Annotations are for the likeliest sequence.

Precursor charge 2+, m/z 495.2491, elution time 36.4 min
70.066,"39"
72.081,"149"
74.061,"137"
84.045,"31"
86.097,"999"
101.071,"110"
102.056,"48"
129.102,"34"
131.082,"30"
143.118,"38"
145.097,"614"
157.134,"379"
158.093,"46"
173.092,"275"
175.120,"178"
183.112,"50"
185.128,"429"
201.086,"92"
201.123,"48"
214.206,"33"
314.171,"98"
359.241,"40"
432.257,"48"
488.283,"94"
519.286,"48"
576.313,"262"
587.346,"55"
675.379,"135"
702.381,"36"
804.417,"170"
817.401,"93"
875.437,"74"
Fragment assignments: 72.081 -> imm(V) | 74.061 -> a1 | 84.045 -> imm(E-H2O) | 86.097 -> imm(L/I) | 102.056 -> imm(E) | 145.097 -> a2 | 158.093 -> y1-NH3 | 173.092 -> b2 | 175.120 -> y1 | 201.086 -> internal EA | 359.241 -> y3 | 488.283 -> y4 | 587.346 -> y5 | 702.381 -> y6 | 817.401 -> y7
Likeliest peptide: TADDVEALR
Certainty: 0.99
Precursor mass error: +1.1 ppm; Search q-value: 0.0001
Another precursor seems to contribute: IAEVGSGLSR (2+, m/z 494.77): 185.128 -> b2 | 314.171 -> b3 | 432.257 -> y4 | 519.286 -> y5 | 576.313 -> y6 | 675.379 -> y7 | 804.417 -> y8

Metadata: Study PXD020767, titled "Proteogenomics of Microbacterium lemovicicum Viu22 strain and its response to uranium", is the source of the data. Sample from Microbacterium sp. LEw-1055. Conditions of this sample: strain: Viu22. The proteins underwent trypsin digestion. The data come from Q Exactive HF.